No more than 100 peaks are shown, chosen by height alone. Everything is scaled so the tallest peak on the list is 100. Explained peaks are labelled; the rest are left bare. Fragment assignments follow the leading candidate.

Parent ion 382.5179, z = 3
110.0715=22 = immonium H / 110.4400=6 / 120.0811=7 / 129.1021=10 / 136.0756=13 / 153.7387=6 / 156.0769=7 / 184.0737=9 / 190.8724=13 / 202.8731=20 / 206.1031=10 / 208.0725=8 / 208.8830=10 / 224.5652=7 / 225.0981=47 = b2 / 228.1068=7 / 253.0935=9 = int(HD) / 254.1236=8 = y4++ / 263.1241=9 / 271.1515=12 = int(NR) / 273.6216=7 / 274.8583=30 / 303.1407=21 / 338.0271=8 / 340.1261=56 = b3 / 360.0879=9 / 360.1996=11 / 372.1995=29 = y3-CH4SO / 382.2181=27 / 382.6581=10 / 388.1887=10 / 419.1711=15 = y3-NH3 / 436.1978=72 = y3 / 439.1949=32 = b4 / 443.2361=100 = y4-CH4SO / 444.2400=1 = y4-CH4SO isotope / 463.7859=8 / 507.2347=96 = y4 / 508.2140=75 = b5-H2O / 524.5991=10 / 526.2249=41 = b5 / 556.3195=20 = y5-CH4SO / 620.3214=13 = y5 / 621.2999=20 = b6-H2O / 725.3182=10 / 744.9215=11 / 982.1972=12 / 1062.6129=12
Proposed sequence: SHDVSLANRM(ox) (confident, 99%)
Precursor error: +2.1 ppm | Backbone bonds with an ion: 6 of 9 | Neutral mass: 1144.532 Da | Order not fixed by the main ion series: S1-H2, N8-M10

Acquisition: The sample originates from Homo sapiens. Conditions of this sample: material: primary tumor tissue (colon); clinical group: colorectal adenocarcinoma; extract: HLA class I peptides (W6/32 immunoprecipitation). No protease step here; the peptides were measured undigested. Measured on Orbitrap Ascend.